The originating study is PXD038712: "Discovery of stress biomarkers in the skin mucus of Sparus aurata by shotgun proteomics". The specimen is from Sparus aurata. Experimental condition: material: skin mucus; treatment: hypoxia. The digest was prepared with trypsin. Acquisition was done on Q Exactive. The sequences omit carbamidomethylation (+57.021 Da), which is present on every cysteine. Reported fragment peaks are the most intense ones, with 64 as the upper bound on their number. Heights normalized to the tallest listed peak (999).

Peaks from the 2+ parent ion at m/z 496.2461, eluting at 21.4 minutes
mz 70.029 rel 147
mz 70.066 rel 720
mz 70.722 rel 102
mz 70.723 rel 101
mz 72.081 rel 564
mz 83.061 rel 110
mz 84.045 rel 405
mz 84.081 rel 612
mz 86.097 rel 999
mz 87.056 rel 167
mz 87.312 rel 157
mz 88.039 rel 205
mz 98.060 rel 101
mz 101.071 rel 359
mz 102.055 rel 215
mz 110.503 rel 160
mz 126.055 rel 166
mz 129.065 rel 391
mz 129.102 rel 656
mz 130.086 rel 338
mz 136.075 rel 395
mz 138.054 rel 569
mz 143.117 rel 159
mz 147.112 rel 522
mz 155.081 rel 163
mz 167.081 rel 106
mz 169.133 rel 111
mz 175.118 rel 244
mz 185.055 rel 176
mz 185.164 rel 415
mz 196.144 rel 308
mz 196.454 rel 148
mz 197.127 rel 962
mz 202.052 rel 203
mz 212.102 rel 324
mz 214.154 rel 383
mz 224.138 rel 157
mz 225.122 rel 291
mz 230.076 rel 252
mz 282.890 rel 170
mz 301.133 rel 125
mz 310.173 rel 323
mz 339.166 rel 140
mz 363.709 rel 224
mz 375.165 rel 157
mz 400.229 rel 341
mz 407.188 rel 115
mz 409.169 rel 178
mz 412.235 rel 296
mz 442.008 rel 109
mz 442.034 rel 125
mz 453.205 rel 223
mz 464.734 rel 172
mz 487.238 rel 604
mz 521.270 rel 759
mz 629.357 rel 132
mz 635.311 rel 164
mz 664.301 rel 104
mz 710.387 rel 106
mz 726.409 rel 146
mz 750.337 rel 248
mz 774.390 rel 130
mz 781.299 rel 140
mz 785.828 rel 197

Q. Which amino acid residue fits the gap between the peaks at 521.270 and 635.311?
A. The peaks are 114.041 apart, matching asparagine (N) with residue mass 114.043.

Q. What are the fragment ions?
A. 147.112 [y1 +K], 310.173 [y2 +Y], 521.270 [y4 +PN], 635.311 [y5 +N], 750.337 [y6 +D], 129.102 [y1-H2O], 130.086 [y1-NH3], 407.188 [y3-NH3], 224.138 [b2-H2O], 225.122 [b2-NH3], 339.166 [b3-H2O], 453.205 [b4-H2O], 664.301 [b6-H2O], 101.071 [a1], 214.154 [a2], 487.238 [p-H2O 2+], 375.165 [PNY internal], 70.066 [Imm-P], 84.045 [Imm-Q-NH3], 84.081 [Imm-K-NH3], 86.097 [Imm-L/I], 87.056 [Imm-N], 88.039 [Imm-D], 136.075 [Imm-Y]

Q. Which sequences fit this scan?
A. {"QIDNPNYK": "confident, 99%"}

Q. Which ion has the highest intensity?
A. That peak, m/z 86.097, is Imm-L/I: the immonium ion of leucine or isoleucine.

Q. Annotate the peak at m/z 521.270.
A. It is y4 at m/z 521.270: the last 4 residues (PNYK), charge 1+.

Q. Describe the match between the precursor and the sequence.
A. theoretical_mz=496.2458; error=+0.6 ppm.

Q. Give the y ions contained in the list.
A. y1, y2, y4, y5 and y6.